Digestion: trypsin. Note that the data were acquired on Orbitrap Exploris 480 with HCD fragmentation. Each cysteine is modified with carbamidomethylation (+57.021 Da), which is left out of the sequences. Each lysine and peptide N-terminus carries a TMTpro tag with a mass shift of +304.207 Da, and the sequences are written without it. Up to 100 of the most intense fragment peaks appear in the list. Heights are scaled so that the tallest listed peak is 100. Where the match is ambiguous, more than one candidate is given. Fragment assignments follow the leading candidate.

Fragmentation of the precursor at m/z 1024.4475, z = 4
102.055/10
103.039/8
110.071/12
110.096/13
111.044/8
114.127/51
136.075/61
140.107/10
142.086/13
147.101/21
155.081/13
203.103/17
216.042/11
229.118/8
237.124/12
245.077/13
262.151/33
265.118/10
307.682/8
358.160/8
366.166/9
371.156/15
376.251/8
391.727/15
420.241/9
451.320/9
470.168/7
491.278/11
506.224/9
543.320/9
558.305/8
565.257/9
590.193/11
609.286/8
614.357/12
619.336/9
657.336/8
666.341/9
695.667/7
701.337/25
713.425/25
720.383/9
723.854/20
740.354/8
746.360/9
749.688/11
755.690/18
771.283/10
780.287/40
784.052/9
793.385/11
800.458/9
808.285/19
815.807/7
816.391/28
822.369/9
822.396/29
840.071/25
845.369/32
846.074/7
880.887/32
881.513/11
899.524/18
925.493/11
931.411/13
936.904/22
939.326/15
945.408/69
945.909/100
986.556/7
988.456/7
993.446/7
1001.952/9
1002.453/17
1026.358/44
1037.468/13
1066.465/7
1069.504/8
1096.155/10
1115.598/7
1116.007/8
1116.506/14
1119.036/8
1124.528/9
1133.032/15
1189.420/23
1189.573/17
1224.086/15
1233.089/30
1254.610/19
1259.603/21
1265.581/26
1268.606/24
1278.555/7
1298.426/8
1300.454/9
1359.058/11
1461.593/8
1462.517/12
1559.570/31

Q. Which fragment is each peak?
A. y2+ +SR (262.15), y5+ +STD (565.26), y6+ +Y(+79.97) (808.29), y7+ +M (939.33), y7++ (470.17), y8+ +S (1026.36), y9+ +Y (1189.42), y12+ +GSE (1462.52), y13+ +P (1559.57), y13++ (780.29), y14++ +A (815.81), y23++ (1359.06), b1+ +A (376.25), b2+ +D (491.28), b4+ +GA (619.34), b5+ +T (720.38), b8+ +SDD (1037.47), b10+ +LD (1265.58), b17+++ (701.34), b18++ +Y (1133.03), b18+++ (755.69), b19++ +L (1189.57), b19+++ (793.39), b20++ +S (1233.09), b20+++ (822.40), b21++ +A (1268.61), b21+++ (846.07), b32+++ (1278.56), y10-H2O+ (1300.45), y13-H2O++ (771.28), b18-NH3++ (1124.53), b20-H2O++ (1224.09), b21-H2O++ (1259.60), PGSE internal (371.16), imm E (102.06), imm H (110.07), imm Y (136.08), imm Y(ph) (216.04)

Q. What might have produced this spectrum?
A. {"ADGATSDDLDLHDDRLSYLSAPGSEYSMY(+79.97)STDSR": "99%"}

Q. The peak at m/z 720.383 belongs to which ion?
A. The peak at m/z 720.383 is assigned to b5+, which represents the first 5 residues (ADGAT), charge 1+.

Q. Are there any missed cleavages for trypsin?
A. 1, after R15.